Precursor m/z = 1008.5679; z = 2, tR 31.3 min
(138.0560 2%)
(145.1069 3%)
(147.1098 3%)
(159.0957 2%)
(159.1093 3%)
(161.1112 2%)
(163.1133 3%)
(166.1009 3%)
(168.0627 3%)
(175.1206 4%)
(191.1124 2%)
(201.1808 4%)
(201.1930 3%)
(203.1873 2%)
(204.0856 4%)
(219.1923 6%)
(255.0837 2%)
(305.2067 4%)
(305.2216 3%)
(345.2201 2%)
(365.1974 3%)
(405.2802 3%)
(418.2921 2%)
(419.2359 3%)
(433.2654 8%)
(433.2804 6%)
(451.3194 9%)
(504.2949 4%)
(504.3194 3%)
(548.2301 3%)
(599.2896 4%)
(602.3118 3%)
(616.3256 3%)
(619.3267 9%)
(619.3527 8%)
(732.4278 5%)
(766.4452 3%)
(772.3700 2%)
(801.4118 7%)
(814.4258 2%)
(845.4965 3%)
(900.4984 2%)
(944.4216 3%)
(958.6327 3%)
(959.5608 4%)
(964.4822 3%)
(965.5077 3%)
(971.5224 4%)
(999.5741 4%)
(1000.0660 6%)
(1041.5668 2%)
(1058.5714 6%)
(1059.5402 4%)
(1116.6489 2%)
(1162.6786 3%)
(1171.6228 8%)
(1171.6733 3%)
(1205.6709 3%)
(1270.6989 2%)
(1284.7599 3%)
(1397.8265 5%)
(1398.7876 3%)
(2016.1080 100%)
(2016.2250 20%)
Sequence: [iTRAQ8plex]-QADIIISAVGQPNMVR [firm]
Calculated mass: 2015.1140 Da
Mass error: +3.6 ppm
Share of listed intensity explained: 21%
Residues the ladder does not order: A2-D3, I6-S7, G10-Q11, P12-V15
Fragment ions: 175.1206 is y_1, 405.2802 is a_1, 433.2654 is b_1, 599.2896 is y_5-17, 602.3118 is b_3-17, 616.3256 is y_5, 619.3267 is b_3, 732.4278 is b_4, 801.4118 is y_7, 845.4965 is b_5, 971.5224 is y_9, 999.5741 is parent-18^2, 1000.0660 is parent-17^2, 1116.6489 is b_8, 1171.6228 is y_11

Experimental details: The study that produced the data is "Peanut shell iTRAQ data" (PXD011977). Sample species: Arachis hypogaea. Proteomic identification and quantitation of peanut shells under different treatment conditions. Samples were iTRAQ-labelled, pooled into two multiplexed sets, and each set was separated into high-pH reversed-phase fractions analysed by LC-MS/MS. Sample conditions: run type: fraction series; material: shell; extract: high-pH reversed-phase peptide fraction; itraq channels: mixed treatment conditions. Digestion was done with trypsin. MS instrument: TripleTOF 5600.